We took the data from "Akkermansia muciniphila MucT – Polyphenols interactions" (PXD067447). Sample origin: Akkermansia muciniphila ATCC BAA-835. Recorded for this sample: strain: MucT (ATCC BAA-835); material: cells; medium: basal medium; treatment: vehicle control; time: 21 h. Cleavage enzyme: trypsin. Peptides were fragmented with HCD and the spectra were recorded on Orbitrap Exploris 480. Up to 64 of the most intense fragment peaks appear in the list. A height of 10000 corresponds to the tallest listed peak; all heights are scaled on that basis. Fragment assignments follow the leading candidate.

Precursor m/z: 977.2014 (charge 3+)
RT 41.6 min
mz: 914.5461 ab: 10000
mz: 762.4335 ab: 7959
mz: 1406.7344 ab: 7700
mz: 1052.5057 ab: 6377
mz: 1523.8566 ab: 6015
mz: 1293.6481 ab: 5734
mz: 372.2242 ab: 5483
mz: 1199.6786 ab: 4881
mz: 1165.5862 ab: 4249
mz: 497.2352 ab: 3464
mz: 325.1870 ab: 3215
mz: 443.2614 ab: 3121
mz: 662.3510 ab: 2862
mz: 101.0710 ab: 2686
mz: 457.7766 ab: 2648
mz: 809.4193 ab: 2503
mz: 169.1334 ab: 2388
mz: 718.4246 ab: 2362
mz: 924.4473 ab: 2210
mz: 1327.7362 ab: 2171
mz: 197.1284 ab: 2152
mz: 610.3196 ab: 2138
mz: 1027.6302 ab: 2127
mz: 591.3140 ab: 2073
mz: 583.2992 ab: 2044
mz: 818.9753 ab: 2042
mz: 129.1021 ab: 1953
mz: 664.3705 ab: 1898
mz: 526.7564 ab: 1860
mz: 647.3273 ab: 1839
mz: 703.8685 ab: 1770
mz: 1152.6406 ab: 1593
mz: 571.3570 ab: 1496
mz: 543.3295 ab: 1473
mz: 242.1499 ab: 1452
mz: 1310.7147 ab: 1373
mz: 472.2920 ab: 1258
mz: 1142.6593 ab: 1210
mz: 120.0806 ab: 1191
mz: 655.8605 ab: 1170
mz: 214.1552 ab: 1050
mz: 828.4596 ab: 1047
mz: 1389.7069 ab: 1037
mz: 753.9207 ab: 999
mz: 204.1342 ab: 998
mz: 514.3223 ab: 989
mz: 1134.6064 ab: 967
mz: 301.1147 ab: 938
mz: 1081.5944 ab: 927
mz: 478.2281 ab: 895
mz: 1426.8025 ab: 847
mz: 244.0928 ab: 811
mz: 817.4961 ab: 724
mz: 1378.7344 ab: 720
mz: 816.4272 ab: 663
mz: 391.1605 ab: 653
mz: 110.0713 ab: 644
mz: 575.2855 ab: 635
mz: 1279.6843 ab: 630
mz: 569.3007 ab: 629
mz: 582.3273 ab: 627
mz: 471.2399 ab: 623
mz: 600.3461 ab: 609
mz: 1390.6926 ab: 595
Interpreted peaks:
204.1342,y_2
372.2242,y_4
443.2614,y_5
571.3570,y_6
718.4246,y_7
817.4961,y_8
914.5461,y_9
457.7766,y_9++
1027.6302,y_10
514.3223,y_10++
1142.6593,y_11
1199.6786,y_12
600.3461,y_12++
1327.7362,y_13
664.3705,y_13++
1426.8025,y_14
1523.8566,y_15
762.4335,y_15++
818.9753,y_16++
478.2281,b_4
591.3140,b_5
662.3510,b_6
809.4193,b_7
924.4473,b_8
1052.5057,b_9
526.7564,b_9++
1165.5862,b_10
583.2992,b_10++
1293.6481,b_11
647.3273,b_11++
1406.7344,b_12
703.8685,b_12++
1279.6843,b_23++
129.1021,y_1-H2O
1310.7147,y_13-NH3
655.8605,y_13-NH3++
753.9207,y_15-NH3++
1389.7069,b_12-NH3
1378.7344,a_12
169.1334,internal PV-CO
197.1284,internal PV
214.1552,internal QL-CO
242.1499,internal QL
244.0928,internal DQ
301.1147,internal QGD
325.1870,internal PVQ
391.1605,internal FDQ
472.2920,internal PVFK
497.2352,internal PVQGD
543.3295,internal PVFKA
610.3196,internal PVQGDL
101.0710,immonium Q
120.0806,immonium F
Interpretation: KGYELAFDQLQLPVQGDLPVFKAPAGK
Reliability: 0.99
Mods: none; Elemental formula: C137H213N33O38; Monoisotopic mass: 2928.5749 Da; Intensity explained: 94%; Backbone bonds with an ion: 21 of 26; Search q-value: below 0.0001; Source protein: beta-galactosidase (Amuc_0824, B2UQC2); Residues: 768-794; Residues whose order the peaks leave open: K1-E4, P24-A25, G26-K27